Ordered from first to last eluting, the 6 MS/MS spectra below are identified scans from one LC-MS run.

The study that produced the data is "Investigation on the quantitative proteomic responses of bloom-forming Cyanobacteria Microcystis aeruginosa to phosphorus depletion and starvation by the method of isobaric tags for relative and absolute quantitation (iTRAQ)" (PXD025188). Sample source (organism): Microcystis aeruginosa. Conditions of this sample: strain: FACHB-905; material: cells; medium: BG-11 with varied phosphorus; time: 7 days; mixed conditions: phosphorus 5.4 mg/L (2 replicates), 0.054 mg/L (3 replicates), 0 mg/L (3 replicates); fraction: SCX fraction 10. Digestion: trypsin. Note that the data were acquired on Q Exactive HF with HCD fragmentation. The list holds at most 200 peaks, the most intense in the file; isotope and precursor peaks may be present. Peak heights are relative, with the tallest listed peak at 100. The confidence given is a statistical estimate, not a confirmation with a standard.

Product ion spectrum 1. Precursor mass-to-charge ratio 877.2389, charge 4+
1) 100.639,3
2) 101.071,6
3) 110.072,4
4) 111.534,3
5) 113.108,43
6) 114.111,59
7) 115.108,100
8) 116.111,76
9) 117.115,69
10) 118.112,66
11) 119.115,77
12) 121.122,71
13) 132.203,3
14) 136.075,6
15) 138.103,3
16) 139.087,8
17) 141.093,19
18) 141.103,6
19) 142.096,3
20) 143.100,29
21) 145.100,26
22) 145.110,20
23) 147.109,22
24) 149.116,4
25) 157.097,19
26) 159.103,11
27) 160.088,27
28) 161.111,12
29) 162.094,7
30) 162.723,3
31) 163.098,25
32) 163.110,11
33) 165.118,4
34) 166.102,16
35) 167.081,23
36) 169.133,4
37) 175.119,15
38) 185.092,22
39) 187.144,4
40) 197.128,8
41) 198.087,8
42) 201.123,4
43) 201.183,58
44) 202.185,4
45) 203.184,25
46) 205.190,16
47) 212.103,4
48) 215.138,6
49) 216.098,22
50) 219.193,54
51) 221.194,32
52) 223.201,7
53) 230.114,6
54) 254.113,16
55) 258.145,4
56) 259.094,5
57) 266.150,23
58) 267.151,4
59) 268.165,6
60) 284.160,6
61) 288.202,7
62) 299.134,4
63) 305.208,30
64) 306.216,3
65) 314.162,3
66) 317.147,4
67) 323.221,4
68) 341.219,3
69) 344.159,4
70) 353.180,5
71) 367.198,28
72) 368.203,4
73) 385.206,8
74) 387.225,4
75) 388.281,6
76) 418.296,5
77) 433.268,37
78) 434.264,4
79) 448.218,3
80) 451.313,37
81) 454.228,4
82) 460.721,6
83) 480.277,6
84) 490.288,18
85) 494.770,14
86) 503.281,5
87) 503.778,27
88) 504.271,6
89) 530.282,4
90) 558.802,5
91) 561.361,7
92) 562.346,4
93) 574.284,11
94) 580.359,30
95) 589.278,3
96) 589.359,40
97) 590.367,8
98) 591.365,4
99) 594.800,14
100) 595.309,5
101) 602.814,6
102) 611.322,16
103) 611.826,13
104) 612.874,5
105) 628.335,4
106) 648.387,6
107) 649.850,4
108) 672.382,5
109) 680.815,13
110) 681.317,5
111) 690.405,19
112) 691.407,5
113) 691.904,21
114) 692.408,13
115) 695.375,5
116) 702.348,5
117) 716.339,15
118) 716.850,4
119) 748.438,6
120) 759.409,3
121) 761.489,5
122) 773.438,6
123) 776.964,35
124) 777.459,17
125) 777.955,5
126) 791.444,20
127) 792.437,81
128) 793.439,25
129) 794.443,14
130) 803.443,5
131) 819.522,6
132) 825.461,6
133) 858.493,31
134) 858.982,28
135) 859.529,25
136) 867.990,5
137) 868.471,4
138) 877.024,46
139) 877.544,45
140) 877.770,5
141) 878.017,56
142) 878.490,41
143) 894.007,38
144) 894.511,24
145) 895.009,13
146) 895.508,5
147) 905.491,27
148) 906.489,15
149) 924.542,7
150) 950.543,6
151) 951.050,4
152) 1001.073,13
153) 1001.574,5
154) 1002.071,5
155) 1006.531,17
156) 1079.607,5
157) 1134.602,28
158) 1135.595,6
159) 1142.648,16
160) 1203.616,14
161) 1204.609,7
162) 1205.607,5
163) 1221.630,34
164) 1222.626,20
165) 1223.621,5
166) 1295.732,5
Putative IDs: {"[iTRAQ8plex]-QGVTTNTQSPSVTLAYGISAK[iTRAQ8plex]PDEK[iTRAQ8plex] as its M+1 isotope": "99%"}
Cleavages seen: 22 of 24
From protein: RND multidrug efflux transporter (MAE_36130, B0JNK5)
Species: Microcystis aeruginosa
Order taken from the database: P10-V12
Assignments:
101.071: imm(Q)
113.108: reporter
114.111: reporter
115.108: reporter
116.111: reporter
117.115: reporter
118.112: reporter
119.115: reporter
121.122: reporter
136.075: imm(Y)
258.145: GVT internal
266.150: PSV-H2O internal
267.151: PSV-H2O internal 13C
284.160: PSV internal
305.208: tag ion
385.206: PSVT internal
433.268: b1
451.313: y1
490.288: b2
561.361: a3
562.346: y2-H2O
580.359: y2
589.359: b3
590.367: b3 13C
591.365: b3 13C2
612.874: y5^2
648.387: y6^2
672.382: b4-H2O
690.405: b4
691.407: b4 13C
691.904: y7^2
692.408: y7^2 13C
695.375: y3
748.438: y8^2
773.438: b5-H2O
776.964: y9^2
777.459: y9^2 13C
777.955: y9^2 13C2
791.444: b5
792.437: y4
793.439: y4 13C
794.443: y4 13C2
858.493: y10^2
894.007: y11^2
894.511: y11^2 13C
895.009: y11^2 13C2
895.508: y11^2 13C3
905.491: b6
906.489: b6 13C
950.543: y12^2
951.050: y12^2 13C
1001.073: y13^2
1001.574: y13^2 13C
1002.071: y13^2 13C2
1006.531: b7
1134.602: b8
1142.648: y16^2
1203.616: b9-H2O
1221.630: b9
1222.626: b9 13C
1223.621: b9 13C2

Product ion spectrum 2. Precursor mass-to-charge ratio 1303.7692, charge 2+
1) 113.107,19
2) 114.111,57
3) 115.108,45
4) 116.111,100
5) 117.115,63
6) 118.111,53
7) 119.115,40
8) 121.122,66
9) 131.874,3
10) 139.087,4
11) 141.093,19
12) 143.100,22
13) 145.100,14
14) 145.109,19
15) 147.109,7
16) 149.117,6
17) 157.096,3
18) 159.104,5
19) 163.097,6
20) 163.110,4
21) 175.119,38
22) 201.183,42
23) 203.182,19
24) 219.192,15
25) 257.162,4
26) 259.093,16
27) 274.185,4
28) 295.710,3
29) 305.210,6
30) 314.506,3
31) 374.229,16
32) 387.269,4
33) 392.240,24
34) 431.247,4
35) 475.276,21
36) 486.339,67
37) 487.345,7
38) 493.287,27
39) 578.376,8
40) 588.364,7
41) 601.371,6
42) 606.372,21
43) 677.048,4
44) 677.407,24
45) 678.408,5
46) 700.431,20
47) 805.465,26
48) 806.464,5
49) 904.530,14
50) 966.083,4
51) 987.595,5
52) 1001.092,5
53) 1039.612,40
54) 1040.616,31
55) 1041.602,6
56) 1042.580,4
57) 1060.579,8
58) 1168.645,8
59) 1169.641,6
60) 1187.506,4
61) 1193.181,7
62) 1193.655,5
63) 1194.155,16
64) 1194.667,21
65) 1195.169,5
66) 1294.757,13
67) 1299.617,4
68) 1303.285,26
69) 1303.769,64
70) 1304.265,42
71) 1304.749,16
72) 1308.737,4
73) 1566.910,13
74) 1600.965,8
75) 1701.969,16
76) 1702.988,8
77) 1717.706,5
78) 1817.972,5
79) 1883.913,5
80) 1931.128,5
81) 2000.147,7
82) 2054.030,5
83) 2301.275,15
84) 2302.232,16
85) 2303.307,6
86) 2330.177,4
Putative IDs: {"[iTRAQ8plex]-STIAQVTK[iTRAQ8plex]EPIEVDVIVR as its M+1 isotope": "99%"}
Cleavages seen: 15 of 17
From protein: Pyruvate/2-oxoglutarate dehydrogenase complex,dihydrolipoamide dehydrogenase (E3) component (MAE_46800, B0JUQ4)
Species: Microcystis aeruginosa
Order taken from the database: P10-E12
Assignments:
113.107: reporter
114.111: reporter
115.108: reporter
116.111: reporter
117.115: reporter
118.111: reporter
119.115: reporter
121.122: reporter
175.119: y1
257.162: y2-NH3
274.185: y2
305.210: tag ion
387.269: y3
392.240: b1
475.276: b2-H2O
486.339: y4
487.345: y4 13C
493.287: b2
578.376: a3
588.364: b3-H2O
601.371: y5
606.372: b3
677.407: b4
678.408: b4 13C
700.431: y6
805.465: b5
806.464: b5 13C
904.530: b6
1039.612: y9
1040.616: y9 13C
1168.645: y10
1169.641: y10 13C
1294.757: parent-NH3^2
1566.910: b9
1600.965: y11
1701.969: y12
2000.147: y15

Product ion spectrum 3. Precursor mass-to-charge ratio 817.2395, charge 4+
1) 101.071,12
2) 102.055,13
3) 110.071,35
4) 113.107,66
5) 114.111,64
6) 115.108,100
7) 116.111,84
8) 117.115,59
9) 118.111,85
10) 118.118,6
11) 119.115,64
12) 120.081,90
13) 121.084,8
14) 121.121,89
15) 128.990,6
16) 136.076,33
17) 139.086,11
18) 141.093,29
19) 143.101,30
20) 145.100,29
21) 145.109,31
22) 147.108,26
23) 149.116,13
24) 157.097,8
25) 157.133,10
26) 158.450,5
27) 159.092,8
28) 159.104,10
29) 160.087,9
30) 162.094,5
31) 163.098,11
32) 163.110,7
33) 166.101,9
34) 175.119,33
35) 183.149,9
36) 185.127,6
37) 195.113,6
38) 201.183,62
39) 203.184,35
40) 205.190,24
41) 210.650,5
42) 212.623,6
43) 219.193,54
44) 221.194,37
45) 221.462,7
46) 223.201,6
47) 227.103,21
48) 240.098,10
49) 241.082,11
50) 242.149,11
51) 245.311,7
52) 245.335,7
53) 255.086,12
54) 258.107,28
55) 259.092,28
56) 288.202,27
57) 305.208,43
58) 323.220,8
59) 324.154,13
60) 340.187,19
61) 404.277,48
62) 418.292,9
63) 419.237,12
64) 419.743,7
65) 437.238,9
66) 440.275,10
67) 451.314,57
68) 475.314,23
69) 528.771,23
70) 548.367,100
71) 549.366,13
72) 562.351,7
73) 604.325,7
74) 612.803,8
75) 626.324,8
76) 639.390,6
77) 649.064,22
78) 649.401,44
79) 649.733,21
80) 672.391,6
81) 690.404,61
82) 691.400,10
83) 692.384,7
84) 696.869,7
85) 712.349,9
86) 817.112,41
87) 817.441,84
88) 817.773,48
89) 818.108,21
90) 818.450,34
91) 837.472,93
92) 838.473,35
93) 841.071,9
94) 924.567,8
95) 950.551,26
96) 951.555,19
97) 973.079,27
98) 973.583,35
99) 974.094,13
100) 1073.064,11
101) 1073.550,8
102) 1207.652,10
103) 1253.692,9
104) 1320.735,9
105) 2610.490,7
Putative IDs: {"[iTRAQ8plex]-VASQFLQELPPELLTSNLK[iTRAQ8plex]PK[iTRAQ8plex] as its M+1 isotope": "98%"}
Cleavages seen: 11 of 20
From protein: ATP-dependent DNA helicase (pcrA, B0JUH2)
Species: Microcystis aeruginosa
Order taken from the database: Q7-E8, P11-K19
Assignments:
101.071: imm(Q)
102.055: imm(E)
113.107: reporter
114.111: reporter
115.108: reporter
116.111: reporter
117.115: reporter
118.111: reporter
118.118: reporter
119.115: reporter
121.121: reporter
305.208: tag ion
324.154: PPE internal
340.187: ELP internal
404.277: b1
437.238: ELPP internal
451.314: y1
475.314: b2
548.367: y2
549.366: y2 13C
562.351: b3
649.064: y12^3
649.401: y12^3 13C
649.733: y12^3 13C2
672.391: b4-H2O
690.404: b4
837.472: b5
838.473: b5 13C
924.567: y11^2
950.551: b6
951.555: b6 13C
1207.652: b8
1320.735: b9

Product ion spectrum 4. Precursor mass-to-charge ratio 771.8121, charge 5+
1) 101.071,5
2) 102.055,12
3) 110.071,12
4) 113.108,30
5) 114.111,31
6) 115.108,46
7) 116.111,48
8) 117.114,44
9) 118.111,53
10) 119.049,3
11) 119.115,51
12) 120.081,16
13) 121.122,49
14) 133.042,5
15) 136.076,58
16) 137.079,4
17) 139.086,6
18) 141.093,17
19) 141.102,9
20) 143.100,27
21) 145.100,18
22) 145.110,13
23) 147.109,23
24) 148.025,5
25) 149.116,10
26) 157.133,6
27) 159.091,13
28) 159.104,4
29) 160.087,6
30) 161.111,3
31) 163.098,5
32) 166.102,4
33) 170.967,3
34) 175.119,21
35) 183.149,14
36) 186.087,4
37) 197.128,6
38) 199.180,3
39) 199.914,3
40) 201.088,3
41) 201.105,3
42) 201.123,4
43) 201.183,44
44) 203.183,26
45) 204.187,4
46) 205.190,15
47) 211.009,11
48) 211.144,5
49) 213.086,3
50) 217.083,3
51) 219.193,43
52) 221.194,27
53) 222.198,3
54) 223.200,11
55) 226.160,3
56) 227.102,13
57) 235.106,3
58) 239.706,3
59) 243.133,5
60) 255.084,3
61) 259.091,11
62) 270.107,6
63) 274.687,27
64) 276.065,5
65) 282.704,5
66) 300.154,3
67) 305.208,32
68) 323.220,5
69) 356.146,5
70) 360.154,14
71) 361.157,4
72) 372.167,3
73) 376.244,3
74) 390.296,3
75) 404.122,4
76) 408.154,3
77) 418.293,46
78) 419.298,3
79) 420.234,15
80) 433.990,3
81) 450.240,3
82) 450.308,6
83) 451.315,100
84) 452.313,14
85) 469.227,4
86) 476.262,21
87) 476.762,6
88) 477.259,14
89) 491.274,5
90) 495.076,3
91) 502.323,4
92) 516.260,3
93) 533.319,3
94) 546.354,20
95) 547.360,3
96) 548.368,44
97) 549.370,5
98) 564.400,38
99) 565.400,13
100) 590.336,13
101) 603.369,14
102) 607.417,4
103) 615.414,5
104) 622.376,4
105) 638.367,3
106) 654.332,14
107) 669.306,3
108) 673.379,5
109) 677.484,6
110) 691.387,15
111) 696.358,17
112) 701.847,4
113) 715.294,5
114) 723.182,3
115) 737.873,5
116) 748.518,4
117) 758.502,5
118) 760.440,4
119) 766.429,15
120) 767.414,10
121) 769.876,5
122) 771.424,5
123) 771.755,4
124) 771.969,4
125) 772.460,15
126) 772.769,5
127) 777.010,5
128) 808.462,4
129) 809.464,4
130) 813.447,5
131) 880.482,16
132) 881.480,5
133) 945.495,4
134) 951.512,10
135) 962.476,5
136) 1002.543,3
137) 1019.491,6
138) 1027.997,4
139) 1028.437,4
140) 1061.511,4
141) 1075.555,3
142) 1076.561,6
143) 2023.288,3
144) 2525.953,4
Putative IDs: {"[iTRAQ8plex]-IQGYNAGC[Carbamidomethyl]DAYLSK[iTRAQ8plex]PFDPEELEALIK[iTRAQ8plex] as its M+1 isotope": "90%"}
Cleavages seen: 11 of 25
From protein: Two component transcriptional regulator (MAE_17560, B0JW98)
Species: Microcystis aeruginosa
Order taken from the database: G7-K14, P15-E22
Assignments:
101.071: imm(Q)
102.055: imm(E)
113.108: reporter
114.111: reporter
115.108: reporter
116.111: reporter
117.114: reporter
118.111: reporter
119.115: reporter
121.122: reporter
133.042: imm(C(cam))
136.076: imm(Y)
137.079: imm(Y) 13C
226.160: y1^2
282.704: y2^2
305.208: tag ion
356.146: PEE internal
360.154: PFD internal
361.157: PFD internal 13C
390.296: a1
404.122: AGC[Carbamidomethyl]D internal
418.293: b1
419.298: b1 13C
451.315: y1
469.227: PEEL internal
546.354: b2
547.360: b2 13C
564.400: y2
565.400: y2 13C
603.369: b3
669.306: PEELEA internal
677.484: y3
748.518: y4
766.429: b4
880.482: b5
881.480: b5 13C
951.512: b6
1075.555: b14^2

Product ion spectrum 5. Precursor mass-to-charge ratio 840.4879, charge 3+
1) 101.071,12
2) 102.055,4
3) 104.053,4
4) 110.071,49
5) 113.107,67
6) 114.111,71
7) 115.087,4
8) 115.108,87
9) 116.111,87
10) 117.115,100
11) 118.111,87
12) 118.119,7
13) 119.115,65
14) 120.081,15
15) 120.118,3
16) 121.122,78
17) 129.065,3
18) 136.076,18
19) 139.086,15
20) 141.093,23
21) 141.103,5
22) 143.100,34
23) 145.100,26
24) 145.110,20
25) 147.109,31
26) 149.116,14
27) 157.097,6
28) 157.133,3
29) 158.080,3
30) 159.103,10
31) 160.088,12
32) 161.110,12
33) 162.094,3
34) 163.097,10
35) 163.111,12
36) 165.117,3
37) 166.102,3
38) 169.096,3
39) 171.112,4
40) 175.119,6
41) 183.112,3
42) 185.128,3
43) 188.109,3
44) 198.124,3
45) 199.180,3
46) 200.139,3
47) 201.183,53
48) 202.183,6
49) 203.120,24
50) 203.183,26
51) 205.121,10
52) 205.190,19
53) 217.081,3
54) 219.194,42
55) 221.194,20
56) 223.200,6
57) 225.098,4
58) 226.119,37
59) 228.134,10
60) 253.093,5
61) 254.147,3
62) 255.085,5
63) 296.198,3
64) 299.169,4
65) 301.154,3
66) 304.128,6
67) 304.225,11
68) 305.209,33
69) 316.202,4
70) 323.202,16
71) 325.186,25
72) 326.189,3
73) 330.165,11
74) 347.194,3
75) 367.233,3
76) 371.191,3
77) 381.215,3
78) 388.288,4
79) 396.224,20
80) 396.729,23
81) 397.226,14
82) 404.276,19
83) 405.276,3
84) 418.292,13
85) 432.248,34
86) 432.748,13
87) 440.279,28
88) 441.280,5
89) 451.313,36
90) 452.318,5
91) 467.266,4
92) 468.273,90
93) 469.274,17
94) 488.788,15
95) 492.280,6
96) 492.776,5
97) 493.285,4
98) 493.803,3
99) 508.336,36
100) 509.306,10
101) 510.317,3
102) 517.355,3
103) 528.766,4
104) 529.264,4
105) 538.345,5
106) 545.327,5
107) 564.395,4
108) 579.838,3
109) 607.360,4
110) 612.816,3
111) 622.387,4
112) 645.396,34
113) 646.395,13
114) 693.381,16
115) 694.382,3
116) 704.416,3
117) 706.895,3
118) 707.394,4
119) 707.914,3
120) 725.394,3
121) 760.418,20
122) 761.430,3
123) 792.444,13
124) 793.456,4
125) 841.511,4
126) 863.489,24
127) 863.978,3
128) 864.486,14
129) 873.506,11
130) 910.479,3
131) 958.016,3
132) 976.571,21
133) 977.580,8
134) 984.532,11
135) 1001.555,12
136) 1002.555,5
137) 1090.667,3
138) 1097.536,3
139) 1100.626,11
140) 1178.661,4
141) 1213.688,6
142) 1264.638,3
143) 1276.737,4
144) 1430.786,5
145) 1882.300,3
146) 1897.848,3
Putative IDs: {"[iTRAQ8plex]-YPQVALISELVQIDHGK[iTRAQ8plex] as its M+1 isotope": "99%"}
Cleavages seen: 13 of 16
From protein: Uncharacterized protein (MAE_23890, B0JH59)
Species: Microcystis aeruginosa
Order taken from the database: P2-Q3, I7-E9
Assignments:
101.071: imm(Q)
102.055: imm(E)
110.071: imm(H)
113.107: reporter
114.111: reporter
115.108: reporter
116.111: reporter
117.115: reporter
118.111: reporter
118.119: reporter
119.115: reporter
120.118: reporter
121.122: reporter
136.076: imm(Y)
299.169: QVA internal
305.209: tag ion
323.202: y3^2
325.186: PQV internal
326.189: PQV internal 13C
330.165: ISE internal
396.224: PQVA internal
440.279: a1
441.280: a1 13C
451.313: y1
452.318: y1 13C
468.273: b1
469.274: b1 13C
492.280: y6-H2O^2
492.776: y6-NH3^2
508.336: y2
509.306: PQVAL internal
607.360: y8^2
622.387: PQVALI internal
645.396: y3
646.395: y3 13C
693.381: b3
694.382: b3 13C
760.418: y4
792.444: b4
863.489: b5
864.486: b5 13C
873.506: y5
976.571: b6
977.580: b6 13C
984.532: y6-NH3
1001.555: y6
1002.555: y6 13C
1100.626: y7

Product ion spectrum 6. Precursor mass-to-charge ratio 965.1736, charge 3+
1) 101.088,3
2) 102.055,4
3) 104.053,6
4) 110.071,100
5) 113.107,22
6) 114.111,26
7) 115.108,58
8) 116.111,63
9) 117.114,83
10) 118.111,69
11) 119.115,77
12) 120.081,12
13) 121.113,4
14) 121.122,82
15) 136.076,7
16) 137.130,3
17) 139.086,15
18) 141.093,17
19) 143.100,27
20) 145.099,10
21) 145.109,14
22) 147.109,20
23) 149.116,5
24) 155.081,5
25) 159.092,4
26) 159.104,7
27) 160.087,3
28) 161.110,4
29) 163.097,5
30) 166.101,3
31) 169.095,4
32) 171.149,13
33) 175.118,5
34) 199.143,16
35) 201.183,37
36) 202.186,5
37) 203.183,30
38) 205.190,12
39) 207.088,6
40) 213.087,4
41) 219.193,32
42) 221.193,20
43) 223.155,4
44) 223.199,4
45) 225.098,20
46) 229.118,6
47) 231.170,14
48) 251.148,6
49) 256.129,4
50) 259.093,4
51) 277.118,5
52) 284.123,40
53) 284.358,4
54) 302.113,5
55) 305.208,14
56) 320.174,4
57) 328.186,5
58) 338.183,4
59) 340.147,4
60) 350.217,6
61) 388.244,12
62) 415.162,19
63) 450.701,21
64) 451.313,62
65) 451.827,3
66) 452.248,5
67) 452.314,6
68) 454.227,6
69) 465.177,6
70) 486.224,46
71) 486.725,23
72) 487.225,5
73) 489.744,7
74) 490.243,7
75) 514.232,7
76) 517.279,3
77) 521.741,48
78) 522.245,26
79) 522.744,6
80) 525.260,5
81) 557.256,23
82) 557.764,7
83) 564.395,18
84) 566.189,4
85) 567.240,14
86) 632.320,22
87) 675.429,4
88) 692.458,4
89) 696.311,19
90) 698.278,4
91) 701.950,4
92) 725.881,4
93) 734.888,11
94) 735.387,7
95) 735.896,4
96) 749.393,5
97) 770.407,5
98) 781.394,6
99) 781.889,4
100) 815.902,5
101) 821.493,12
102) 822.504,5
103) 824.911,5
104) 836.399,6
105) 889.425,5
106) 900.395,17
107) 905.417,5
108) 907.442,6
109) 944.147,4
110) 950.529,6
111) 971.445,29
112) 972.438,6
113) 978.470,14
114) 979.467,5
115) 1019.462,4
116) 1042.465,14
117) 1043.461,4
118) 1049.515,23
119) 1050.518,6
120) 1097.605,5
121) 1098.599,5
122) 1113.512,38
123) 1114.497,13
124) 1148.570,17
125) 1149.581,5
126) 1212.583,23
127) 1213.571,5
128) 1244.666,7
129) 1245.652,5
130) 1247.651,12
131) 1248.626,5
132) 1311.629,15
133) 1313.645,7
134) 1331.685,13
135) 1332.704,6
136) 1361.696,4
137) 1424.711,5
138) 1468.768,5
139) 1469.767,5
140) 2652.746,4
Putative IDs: {"[iTRAQ8plex]-M[Oxidation]EDFGAAAVVLHSFFEEQIK[iTRAQ8plex] as its M+1 isotope": "99%"}
Cleavages seen: 17 of 19
From protein: Dihydroorotate dehydrogenase (MAE_38150, B0JPR3)
Species: Microcystis aeruginosa
Order taken from the database: E2-D3, F4-G5
Assignments:
102.055: imm(E)
104.053: imm(M)
110.071: imm(H)
113.107: reporter
114.111: reporter
115.108: reporter
116.111: reporter
117.114: reporter
118.111: reporter
119.115: reporter
121.113: reporter
121.122: reporter
305.208: tag ion
350.217: VLH internal
451.313: y1
452.248: b1
452.314: y1 13C
564.395: y2
675.429: y3-NH3
692.458: y3
696.311: b3
725.881: y9-H2O^2
734.888: y9^2
735.387: y9^2 13C
735.896: y9^2 13C2
781.394: b12^2
781.889: b12^2 13C
815.902: b13-H2O^2
821.493: y4
824.911: b13^2
836.399: b5-CH4SO
889.425: b14-H2O^2
900.395: b5
907.442: b6-CH4SO
950.529: y5
971.445: b6
978.470: b7-CH4SO
979.467: b7-CH4SO 13C
1042.465: b7
1043.461: b7 13C
1049.515: b8-CH4SO
1050.518: b8-CH4SO 13C
1097.605: y6
1098.599: y6 13C
1113.512: b8
1148.570: b9-CH4SO
1149.581: b9-CH4SO 13C
1212.583: b9
1244.666: y7
1247.651: b10-CH4SO
1311.629: b10
1331.685: y8
1424.711: b11
1468.768: y9
1469.767: y9 13C